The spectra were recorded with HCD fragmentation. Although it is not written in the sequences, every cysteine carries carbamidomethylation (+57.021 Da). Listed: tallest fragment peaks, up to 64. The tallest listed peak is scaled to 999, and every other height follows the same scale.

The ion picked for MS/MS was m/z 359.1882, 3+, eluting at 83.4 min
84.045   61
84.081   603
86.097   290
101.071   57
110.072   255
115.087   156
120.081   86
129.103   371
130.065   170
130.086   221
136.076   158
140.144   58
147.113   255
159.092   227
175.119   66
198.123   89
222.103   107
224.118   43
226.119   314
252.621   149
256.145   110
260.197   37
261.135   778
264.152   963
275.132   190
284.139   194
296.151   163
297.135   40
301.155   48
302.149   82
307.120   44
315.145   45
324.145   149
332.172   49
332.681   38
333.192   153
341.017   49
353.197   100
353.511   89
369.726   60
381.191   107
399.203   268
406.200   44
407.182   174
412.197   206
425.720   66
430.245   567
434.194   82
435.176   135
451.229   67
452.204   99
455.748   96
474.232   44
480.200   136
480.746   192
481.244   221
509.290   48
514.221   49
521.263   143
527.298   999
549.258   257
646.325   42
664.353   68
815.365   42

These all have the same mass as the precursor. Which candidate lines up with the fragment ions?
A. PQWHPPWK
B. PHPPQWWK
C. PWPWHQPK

Choose A, PQWHPPWK. Tally of matched b and y ions: 12 for A, 3 for B and 4 for C.

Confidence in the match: secure, 99%
Fragment ions:
84.045,immonium Q-NH3
84.081,immonium K-NH3
101.071,immonium Q
110.072,immonium H
129.103,y1-H2O
130.086,y1-NH3
147.113,y1
159.092,immonium W
198.123,a2
226.119,b2
256.145,PW-CO internal
264.152,y4++
275.132,b4++
284.139,PW internal
296.151,WH-CO internal
315.145,b5-NH3++
324.145,WH internal
332.172,HPP internal
332.681,y5++
333.192,y2
353.511,p-NH3+++
381.191,PPW internal
412.197,b3
425.720,y6++
430.245,y3
452.204,QWH internal
509.290,y4-H2O
521.263,a4
527.298,y4
549.258,b4
664.353,y5